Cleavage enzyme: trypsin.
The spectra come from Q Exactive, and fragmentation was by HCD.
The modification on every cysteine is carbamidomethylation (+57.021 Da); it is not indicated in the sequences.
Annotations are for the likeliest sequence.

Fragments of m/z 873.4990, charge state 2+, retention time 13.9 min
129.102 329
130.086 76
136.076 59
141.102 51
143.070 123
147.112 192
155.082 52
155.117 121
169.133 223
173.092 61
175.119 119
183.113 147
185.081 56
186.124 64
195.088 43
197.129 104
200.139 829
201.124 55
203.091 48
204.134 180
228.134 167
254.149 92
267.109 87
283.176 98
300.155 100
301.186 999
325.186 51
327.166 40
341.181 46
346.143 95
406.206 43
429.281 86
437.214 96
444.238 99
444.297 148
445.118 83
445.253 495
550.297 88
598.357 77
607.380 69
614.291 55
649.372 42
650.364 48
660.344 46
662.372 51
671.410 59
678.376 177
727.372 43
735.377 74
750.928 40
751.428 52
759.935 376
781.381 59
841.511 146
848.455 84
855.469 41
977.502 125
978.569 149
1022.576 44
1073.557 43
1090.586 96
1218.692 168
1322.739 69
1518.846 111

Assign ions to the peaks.
ion	m/z
y1+ +K	147.11
y2+ +G	204.13
y3+ +P	301.19
y4+ +K	429.28
y6+ +EL	671.41
y8+ +GI	841.51
y9+ +H	978.57
y13+	1322.74
y15++ +PV	759.94
b2+ +NI	228.13
b3+ +P	325.19
y1-H2O+	129.10
y1-NH3+	130.09
y2-H2O+	186.12
y3-H2O+	283.18
y15-H2O++	750.93
b6-H2O+	550.30
b9-H2O++	444.24
a2+	200.14
int(PG)	155.08
int(PV-CO)	169.13
int(TV-H2O)	183.11
int(HG)	195.09
int(PV)	197.13
int(TV)	201.12
int(PVG)	254.15
int(GIE)	300.16
int(PVGS)	341.18
int(HGIE)	437.21
y15-H2O++ isotope	751.43

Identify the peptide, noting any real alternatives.
  NIPVGSTVHGIELKPGK (prob. 99%)

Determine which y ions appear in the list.
y1, y2, y3, y4, y6, y8, y9, y13 and y15.

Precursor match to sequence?
Using the theoretical m/z of 873.4991, one obtains an error of -0.1 ppm.

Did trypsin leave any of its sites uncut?
No missed cleavages.

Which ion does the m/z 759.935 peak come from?
At m/z 759.935: y15++, corresponding to the last 15 residues (PVGSTVHGIELKPGK), charge 2+.